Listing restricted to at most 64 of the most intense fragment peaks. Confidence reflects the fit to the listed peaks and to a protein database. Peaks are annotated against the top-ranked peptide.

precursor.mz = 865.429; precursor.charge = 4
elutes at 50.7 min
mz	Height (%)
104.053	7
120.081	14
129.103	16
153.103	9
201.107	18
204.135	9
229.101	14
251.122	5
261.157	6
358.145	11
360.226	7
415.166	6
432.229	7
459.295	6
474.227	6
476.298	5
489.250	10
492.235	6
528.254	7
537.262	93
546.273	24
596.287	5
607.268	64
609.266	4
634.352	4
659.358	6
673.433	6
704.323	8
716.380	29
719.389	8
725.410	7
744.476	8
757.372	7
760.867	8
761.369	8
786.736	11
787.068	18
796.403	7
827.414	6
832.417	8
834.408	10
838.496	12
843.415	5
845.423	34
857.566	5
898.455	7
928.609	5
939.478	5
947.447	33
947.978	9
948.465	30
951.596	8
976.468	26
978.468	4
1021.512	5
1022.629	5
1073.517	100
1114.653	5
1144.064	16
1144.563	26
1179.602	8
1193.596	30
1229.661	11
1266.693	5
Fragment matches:
104.053 → M immonium
120.081 → F immonium
129.103 → y1-H2O
201.107 → int(PM-CO)
204.135 → y2
229.101 → int(PM)
251.122 → a2
358.145 → int(PME)
415.166 → int(PMEG)
432.229 → y4
474.227 → b8++
489.250 → y5
528.254 → y11-H2O++
537.262 → y11++
546.273 → y6
596.287 → b10++
607.268 → b5
659.358 → y7
704.323 → b6
716.380 → y8
760.867 → b13++
761.369 → b13++ isotope
827.414 → y9-H2O
832.417 → b7
834.408 → b14++
845.423 → y9
898.455 → b15++
939.478 → b16-NH3++
947.447 → b8
947.978 → b16++
976.468 → y10
1021.512 → b17++
1073.517 → y11
1144.064 → b20++
1144.563 → b20++ isotope
1193.596 → b21++
Best hit: MFGRDPKDPFSEIFKVFGMGVPMEGLGGPMGK (confidence 0.99)
Modifications: none
Formula: C157H240N38O42S4
Intensity explained: 75%
Cleavages seen: 20 of 31
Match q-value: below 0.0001
Protein match: Heat shock protein Hsp20 (hsp20, Q6LZE5)
Taxon: Methanococcus maripaludis
Neutral mass: 3457.687 Da
Stretches of unproven order: M1-D5, P9-F10, S11-I13, G18-G20, P29-M30, G31-K32
Another precursor seems to contribute: MQRPLVIIAEDVDGEALATLVVNK, charge 3, m/z 865.48; its peaks: y2 261.157, y3 360.226, y4 459.295, b7 838.496, b9 1022.629, y11 1114.653, b11 1266.693

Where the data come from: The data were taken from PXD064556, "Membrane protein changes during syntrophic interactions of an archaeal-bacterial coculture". Organisms in this study: Nitratidesulfovibrio vulgaris str. Hildenborough and Methanococcus maripaludis S2. The sample: material: whole cells; medium: CCMA medium, anaerobic, 37 °C; time: stationary phase. Protease for the digest: trypsin. MS2 spectra: HCD, acquired on Orbitrap Exploris 480.